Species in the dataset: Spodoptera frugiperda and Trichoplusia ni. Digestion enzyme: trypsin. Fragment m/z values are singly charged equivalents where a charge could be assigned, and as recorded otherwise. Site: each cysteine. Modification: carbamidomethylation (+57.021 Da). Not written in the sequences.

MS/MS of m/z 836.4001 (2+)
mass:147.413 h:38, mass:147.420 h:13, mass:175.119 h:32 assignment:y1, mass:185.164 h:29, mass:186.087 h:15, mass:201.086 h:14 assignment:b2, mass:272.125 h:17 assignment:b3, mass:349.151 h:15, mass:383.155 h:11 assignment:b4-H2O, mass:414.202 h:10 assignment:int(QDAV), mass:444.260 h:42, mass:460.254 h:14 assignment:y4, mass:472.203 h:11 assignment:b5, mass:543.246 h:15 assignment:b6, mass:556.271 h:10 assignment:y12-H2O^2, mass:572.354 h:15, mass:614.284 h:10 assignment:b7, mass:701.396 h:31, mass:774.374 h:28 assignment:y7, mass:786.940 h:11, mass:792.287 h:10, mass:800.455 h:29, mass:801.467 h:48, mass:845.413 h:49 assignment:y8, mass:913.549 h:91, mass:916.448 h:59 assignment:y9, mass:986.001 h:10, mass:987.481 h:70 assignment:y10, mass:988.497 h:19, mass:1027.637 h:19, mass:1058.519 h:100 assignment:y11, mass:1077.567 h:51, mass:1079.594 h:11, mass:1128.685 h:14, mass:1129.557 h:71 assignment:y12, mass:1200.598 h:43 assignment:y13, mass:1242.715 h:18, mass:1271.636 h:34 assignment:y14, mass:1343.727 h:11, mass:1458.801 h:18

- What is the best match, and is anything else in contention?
  EAAEAAAAAAAAQDAVDR
Assignment confidence: 99%

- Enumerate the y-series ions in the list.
  y1, y4, y7, y8, y9, y10, y11, y12, y13 and y14.

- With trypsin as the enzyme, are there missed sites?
  It has none.